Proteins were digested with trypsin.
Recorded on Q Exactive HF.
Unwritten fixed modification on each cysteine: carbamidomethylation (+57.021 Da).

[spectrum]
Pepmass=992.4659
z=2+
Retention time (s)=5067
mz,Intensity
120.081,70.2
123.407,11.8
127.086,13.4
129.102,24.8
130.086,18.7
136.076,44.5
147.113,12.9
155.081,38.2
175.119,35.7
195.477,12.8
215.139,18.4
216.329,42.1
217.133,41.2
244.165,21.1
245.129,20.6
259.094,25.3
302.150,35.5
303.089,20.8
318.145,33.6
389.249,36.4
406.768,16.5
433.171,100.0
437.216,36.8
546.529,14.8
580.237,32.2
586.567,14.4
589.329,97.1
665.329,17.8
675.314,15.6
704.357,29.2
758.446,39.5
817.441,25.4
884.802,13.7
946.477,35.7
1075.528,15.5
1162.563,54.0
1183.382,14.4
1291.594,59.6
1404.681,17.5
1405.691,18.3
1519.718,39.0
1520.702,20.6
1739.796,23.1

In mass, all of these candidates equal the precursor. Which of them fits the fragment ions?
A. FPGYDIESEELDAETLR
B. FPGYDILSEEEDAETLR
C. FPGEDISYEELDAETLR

Candidate A, FPGYDIESEELDAETLR.

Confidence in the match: 0.99
Fragment annotation:
433.17: internal PGYD
589.33: y5
120.08: immonium F
1291.59: y11
1162.56: y10
136.08: immonium Y
217.13: a2
1519.72: y13
155.08: internal PG
389.25: y3
175.12: y1
946.48: y8
302.15: b3
318.15: internal PGY
580.24: b5
704.36: y6
817.44: y7
259.09: internal EE
1739.80: y15
245.13: b2
215.14: internal TL
1405.69: y12 M+1
1404.68: y12
675.31: b6-18
1075.53: y9
127.09: internal PG-28